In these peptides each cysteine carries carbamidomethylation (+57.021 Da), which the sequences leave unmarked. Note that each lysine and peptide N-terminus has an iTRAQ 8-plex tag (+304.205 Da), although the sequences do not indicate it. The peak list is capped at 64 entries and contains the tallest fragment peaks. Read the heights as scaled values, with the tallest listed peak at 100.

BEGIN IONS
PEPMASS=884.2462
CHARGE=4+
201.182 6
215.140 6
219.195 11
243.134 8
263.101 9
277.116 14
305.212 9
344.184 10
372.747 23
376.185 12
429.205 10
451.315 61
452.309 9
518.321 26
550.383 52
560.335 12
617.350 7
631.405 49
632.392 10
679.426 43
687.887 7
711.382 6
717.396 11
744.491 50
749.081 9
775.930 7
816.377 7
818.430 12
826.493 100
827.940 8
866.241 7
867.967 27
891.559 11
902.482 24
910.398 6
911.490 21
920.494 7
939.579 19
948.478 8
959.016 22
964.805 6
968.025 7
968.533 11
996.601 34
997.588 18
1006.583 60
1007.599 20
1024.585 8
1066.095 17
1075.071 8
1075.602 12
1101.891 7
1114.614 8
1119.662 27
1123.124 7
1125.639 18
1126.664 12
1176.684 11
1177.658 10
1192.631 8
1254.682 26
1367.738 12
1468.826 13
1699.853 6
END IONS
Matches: {"NVLIFDLGGGTFDVSLLTIEEGIFEVK": "almost certain, 99%"}
Precursor mass error: +0.8 ppm
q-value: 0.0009
Protein: Protein heat shock protein Hsp70 (HSP70A, B7FQ84)
Organism: Phaeodactylum tricornutum
Neutral mass: 3532.956 Da
Stretches of unproven order: N1-V2, G9-L17, T18-I19
Marked peaks: 826.493 = y4; 451.315 = y1; 1006.583 = b6; 550.383 = y2; 744.491 = b4; 631.405 = b3; 679.426 = y3; 996.601 = y6; 1119.662 = b7; 1254.682 = y8; 518.321 = b2; 939.579 = y5; 1125.639 = y7; 277.116 = FE internal; 1468.826 = y10; 376.185 = IFD internal; 891.559 = b5; 1176.684 = b8; 263.101 = FD internal; 305.212 = intact tag; 243.134 = IE internal; 215.140 = LT internal

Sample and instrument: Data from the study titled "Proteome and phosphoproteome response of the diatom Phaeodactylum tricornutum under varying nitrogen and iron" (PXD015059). The sample originates from Phaeodactylum tricornutum. The sample: material: cells. For digestion, trypsin was used. Acquired on LTQ Orbitrap Velos.